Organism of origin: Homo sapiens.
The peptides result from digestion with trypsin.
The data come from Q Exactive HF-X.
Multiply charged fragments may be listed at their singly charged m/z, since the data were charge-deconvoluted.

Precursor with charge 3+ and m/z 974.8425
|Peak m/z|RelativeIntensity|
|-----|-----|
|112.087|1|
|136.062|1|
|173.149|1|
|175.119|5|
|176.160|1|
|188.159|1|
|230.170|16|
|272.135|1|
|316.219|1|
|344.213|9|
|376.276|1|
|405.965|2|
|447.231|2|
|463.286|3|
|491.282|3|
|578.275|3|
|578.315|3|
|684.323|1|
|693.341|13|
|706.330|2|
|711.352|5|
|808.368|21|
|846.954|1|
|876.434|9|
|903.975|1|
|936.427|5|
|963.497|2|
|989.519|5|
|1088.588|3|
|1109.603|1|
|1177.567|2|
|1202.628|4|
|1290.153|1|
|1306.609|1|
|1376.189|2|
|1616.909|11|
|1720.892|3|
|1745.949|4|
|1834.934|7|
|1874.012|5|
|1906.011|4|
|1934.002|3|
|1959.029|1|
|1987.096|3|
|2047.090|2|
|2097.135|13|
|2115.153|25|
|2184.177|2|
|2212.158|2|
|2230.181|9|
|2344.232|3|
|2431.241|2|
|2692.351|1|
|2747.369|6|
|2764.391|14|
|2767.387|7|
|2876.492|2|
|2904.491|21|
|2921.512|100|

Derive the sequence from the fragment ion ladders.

Precursor m/z 974.8425, charge 3+, neutral mass 2921.506 Da.

y ladder (C-terminus first), start = water + proton (19.018):
y1 175.119: +156.101 = R
y? 447.231: +272.112 = a gap, left open
y? 578.275: +131.044 = M
y? 706.330: +128.055 = Q
y? 876.434: +170.104 = perhaps A + V, or G + L/I (order unknown)
y? 989.519: +113.085 = L/I
y? 1088.588: +99.069 = V
y? 1202.628: +114.040 = N
y? 1616.909: +414.281 = perhaps G + K(+229.16) (order unknown)
y? 1745.949: +129.040 = E
y? 1874.012: +128.063 = Q
y? 1987.096: +113.084 = L/I
y? 2115.153: +128.057 = Q
y? 2230.181: +115.028 = maybe D
The last y ion falls 692.33 short of MH+, which corresponds to a gap, left open

From the N-terminus, the b series, with one proton (1.007) as its origin:
b1 344.213: +343.206 = N with the terminal +229.16
b2 491.282: +147.069 = F
b3 578.315: +87.033 = S
b4 693.341: +115.026 = D
b5 808.368: +115.027 = maybe D
b6 936.427: +128.059 = Q
b8 1177.567: +241.140 = perhaps L/I + Q (order unknown)
b9 1306.609: +129.042 = E
b11 1720.892: +414.283 = perhaps G + K(+229.16) (order unknown)
b12 1834.934: +114.042 = N
b13 1934.002: +99.068 = V
b14 2047.090: +113.088 = L/I

Combined: (tmt)-NFSD<115.027>QLQE<414.283>NVL<170.104>QM<272.112>R. These steps give only the mass of each gap. Leu and Ile weigh the same, so both are written L.

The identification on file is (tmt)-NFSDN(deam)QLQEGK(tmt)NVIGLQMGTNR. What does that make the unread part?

N(deam) accounts for the 115.027 gap (calc. 115.027).
GK(tmt) accounts for the 414.283 gap (calc. 414.279).
GL accounts for the 170.104 gap (calc. 170.106).
GTN accounts for the 272.112 gap (calc. 272.112).
Calculated mass 2921.507 Da; observed 2921.506 Da.

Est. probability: 0.99
Peak annotations: imm. R-NH3 = 112.087; y1 = 175.119; cleaved tag = 230.170; y2-NH3 = 272.135; a1 = 316.219; b1 = 344.213; y4 = 447.231; a2 = 463.286; b2 = 491.282; y5 = 578.275; b3 = 578.315; b4 = 693.341; y6 = 706.330; b5 = 808.368; y8 = 876.434; b6 = 936.427; y9 = 989.519; y10 = 1088.588; b8 = 1177.567; y11 = 1202.628; y21(2+) = 1290.153; b9 = 1306.609; y13 = 1616.909; b11 = 1720.892; y14 = 1745.949; b12 = 1834.934; y15 = 1874.012; a13 = 1906.011; b13 = 1934.002; y16 = 1987.096; b14 = 2047.090; y17-H2O = 2097.135; y17 = 2115.153; y18-H2O = 2212.158; y18 = 2230.181